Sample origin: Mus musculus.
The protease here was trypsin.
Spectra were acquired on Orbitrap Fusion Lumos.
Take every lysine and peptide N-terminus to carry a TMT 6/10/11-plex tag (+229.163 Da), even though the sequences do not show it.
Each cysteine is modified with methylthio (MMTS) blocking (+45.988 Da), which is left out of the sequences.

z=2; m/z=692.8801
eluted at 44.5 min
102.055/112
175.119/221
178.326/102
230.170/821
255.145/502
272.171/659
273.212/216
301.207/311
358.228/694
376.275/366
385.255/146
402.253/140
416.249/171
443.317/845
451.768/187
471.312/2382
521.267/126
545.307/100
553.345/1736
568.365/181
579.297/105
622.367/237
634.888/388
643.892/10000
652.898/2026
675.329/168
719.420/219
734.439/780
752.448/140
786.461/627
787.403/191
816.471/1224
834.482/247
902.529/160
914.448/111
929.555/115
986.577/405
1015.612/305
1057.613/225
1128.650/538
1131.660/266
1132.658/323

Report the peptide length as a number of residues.
11 residues long.

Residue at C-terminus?
It is arginine (R).

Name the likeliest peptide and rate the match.
AGLPPS[+79.9663]PALPR, 0.99

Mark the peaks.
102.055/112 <unassigned>
175.119/221 <y1>
178.326/102 <unassigned>
230.170/821 <intact tag>
255.145/502 <y2-NH3>
272.171/659 <y2>
273.212/216 <a1>
301.207/311 <b1>
358.228/694 <b2>
376.275/366 <unassigned>
385.255/146 <y3>
402.253/140 <unassigned>
416.249/171 <unassigned>
443.317/845 <a3>
451.768/187 <unassigned>
471.312/2382 <b3>
521.267/126 <unassigned>
545.307/100 <unassigned>
553.345/1736 <y5>
568.365/181 <b4>
579.297/105 <unassigned>
622.367/237 <y6-H3PO4>
634.888/388 <unassigned>
643.892/10000 <prec-H3PO4(2+)>
652.898/2026 <unassigned>
675.329/168 <unassigned>
719.420/219 <y7-H3PO4>
734.439/780 <b6-H3PO4>
752.448/140 <unassigned>
786.461/627 <unassigned>
787.403/191 <unassigned>
816.471/1224 <y8-H3PO4>
834.482/247 <unassigned>
902.529/160 <b8-H3PO4>
914.448/111 <y8>
929.555/115 <y9-H3PO4>
986.577/405 <y10-H3PO4>
1015.612/305 <b9-H3PO4>
1057.613/225 <unassigned>
1128.650/538 <unassigned>
1131.660/266 <unassigned>
1132.658/323 <unassigned>

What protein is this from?
Synaptopodin (Synpo, Q8CC35), residues 849 to 859.